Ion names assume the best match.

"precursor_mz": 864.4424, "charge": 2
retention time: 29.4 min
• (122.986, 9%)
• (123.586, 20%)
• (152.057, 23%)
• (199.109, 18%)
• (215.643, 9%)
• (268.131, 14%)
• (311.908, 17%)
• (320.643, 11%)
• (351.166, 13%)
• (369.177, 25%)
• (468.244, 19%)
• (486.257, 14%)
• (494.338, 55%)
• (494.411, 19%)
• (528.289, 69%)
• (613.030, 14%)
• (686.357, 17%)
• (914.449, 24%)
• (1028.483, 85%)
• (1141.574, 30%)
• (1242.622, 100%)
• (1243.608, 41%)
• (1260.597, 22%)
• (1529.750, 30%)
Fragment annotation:
528.289 y5
686.357 y7 +SA
914.449 y9 +NN
1028.483 y10 +N
1141.574 y11 +L
1242.622 y12 +T
1529.750 y15 +STV
199.109 b2 +TP
486.257 b5 +STV
268.131 b3-H2O
369.177 b4-H2O
468.244 b5-H2O
Sequence: TPSTVTLNNNSAPANRA
How sure: 0.90
Modified residues: none
Elemental formula: C70H118N24O27
Intensity explained: 64%
Cleavages seen: 7 of 16
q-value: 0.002
Protein's organism: Homo sapiens
Observed mass: 1726.870 Da
Residues whose order the peaks leave open: T1-P2, S3-V5, S11-A12, P13-A17

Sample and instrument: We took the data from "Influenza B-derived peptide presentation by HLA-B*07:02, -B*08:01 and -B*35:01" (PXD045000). The sample under study is from Homo sapiens. Recorded for this sample: strain: C1R.B*35:01; material: B-lymphoblastoid cells; genotype: transfected with HLA-B*35:01; treatment: uninfected; extract: HLA class I peptides immunopurified with W6/32 antibody; fraction: pool 8. Undigested sample; no protease applied. Acquisition instrument: Q Exactive.